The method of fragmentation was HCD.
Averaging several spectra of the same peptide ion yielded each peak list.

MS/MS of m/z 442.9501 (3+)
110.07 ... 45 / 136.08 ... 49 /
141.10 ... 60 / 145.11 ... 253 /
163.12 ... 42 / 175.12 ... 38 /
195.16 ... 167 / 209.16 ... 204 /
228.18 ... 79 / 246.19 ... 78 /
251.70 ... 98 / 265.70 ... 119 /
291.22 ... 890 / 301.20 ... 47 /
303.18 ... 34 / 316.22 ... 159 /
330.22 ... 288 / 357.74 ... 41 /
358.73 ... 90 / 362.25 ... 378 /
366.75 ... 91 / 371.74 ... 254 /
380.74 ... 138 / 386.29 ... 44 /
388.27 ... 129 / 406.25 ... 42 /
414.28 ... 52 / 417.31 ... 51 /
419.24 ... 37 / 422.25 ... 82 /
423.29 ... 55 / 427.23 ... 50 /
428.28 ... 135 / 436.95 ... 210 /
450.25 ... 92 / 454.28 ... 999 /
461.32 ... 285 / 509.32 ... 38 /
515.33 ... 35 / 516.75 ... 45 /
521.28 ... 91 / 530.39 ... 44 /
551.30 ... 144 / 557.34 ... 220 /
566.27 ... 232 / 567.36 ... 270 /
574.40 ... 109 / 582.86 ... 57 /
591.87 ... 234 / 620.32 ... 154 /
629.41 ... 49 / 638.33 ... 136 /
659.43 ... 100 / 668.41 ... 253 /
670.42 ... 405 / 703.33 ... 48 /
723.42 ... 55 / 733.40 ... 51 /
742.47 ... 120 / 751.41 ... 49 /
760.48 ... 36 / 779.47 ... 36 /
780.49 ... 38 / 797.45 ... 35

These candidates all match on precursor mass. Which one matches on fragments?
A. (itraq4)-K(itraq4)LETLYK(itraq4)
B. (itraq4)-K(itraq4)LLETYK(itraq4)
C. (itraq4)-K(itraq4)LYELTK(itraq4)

Candidate A. How many b and y ions match? 13 for A, 7 for B and 6 for C.

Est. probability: 0.99
Annotated peaks:
291.22	y1+
454.28	y2+
567.36	y3+
668.41	y4+
797.45	y5+
417.31	b1+
209.16	b1++
530.39	b2+
265.70	b2++
659.43	b3+
330.22	b3++
760.48	b4+
380.74	b4++
742.47	b4-H2O+
371.74	b4-H2O++
436.95	precursor-H2O+++
136.08	imm. Y
145.11	cleaved tag